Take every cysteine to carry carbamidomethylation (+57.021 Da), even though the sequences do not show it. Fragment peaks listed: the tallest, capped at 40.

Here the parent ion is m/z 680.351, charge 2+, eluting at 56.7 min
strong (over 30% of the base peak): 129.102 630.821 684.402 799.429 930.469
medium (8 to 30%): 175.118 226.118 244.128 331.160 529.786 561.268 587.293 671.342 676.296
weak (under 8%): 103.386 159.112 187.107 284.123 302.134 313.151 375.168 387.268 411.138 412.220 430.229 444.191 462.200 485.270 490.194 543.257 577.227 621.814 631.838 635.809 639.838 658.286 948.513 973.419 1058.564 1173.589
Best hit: VSDKMDPAELVR 99%
PTMs: none | Chemical formula: C57H98N16O20S | Calculated mass: 1358.6864 Da | Taxon: Marchantia polymorpha | Observed mass: 1358.687 Da | Stretches of unproven order: P7-E9, L10-V11
What each peak is: 159.112 a2; 175.118 y1; 187.107 b2; 244.128 DK internal; 284.123 b3-H2O; 302.134 b3; 313.151 SDK-H2O internal; 331.160 SDK internal; 375.168 DKM internal; 387.268 y3; 412.220 b4-H2O; 430.229 b4; 462.200 SDKM internal; 490.194 DKMD internal; 529.786 y9^2; 543.257 b5-H2O; 561.268 b5; 587.293 y10^2; 621.814 y11-H2O^2; 630.821 y11^2; 658.286 b6-H2O; 671.342 p-H2O^2; 676.296 b6; 684.402 y6; 799.429 y7; 930.469 y8; 973.419 b9; 1058.564 y9; 1173.589 y10

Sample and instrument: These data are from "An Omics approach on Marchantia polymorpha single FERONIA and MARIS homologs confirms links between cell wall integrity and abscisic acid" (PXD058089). organism=Marchantia polymorpha. Conditions of this sample: run type: fraction series; material: thallus with rhizoids; pooled conditions: Tak-1, Tak-2, Mpfer-1, Mpmri-1; extract: strong cation exchange fractionation; fraction: SCX fraction 7. Protease used: trypsin. Spectra were acquired by HCD fragmentation; the instrument was Q Exactive Plus.